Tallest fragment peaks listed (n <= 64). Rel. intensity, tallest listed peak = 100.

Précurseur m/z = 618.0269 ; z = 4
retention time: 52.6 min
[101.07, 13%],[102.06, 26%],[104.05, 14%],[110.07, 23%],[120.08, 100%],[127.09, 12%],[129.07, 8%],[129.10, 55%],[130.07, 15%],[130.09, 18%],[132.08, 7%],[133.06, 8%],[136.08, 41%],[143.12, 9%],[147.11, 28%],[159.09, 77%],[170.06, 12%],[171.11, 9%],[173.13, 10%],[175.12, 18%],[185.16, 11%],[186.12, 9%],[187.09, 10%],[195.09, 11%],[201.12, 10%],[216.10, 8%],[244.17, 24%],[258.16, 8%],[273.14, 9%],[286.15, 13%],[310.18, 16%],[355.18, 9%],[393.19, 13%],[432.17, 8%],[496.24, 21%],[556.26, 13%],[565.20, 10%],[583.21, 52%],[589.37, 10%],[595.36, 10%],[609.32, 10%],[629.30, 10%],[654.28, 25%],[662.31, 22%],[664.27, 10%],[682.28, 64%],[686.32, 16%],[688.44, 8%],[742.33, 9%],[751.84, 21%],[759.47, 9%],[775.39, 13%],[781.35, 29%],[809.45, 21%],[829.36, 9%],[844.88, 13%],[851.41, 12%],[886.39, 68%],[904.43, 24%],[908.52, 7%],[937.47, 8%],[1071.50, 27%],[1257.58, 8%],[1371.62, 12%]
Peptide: HGTDDGVVWMNWK(+57.02)GSWYSMR (confidence 90%)
Modified residues: carbamidomethylation on K13
Elemental formula: C110H153N31O31S2
Calculated mass: 2468.0790 Da
Protein: Fibrinogen beta chain (FGB, P02675)
Organism: Homo sapiens
Assignments: W immonium = 159.09, y7 = 886.39, b7 = 682.28, b6 = 583.21, Y immonium = 136.08, b8 = 781.35, y8 = 1071.50, a7 = 654.28, H immonium = 110.07, y11^2 = 751.84, y1 = 175.12, y10^2 = 686.32, M immonium = 104.05, y12^2 = 844.88, y3 = 393.19, internal VW = 286.15, y4 = 556.26, y10 = 1371.62, b2 = 195.09, b6-H2O = 565.20, y9^2 = 629.30, b7-H2O = 664.27, y5 = 742.33, y6 = 829.36, internal WMN = 432.17, y9 = 1257.58, internal VW-CO = 258.16

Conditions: The study's record names Homo sapiens and Mycobacterium tuberculosis H37Rv. Recorded for this sample: material: exhaled breath condensate; extract: total protein, trypsin digest. The proteins underwent trypsin digestion. The instrument used was Q Exactive HF-X.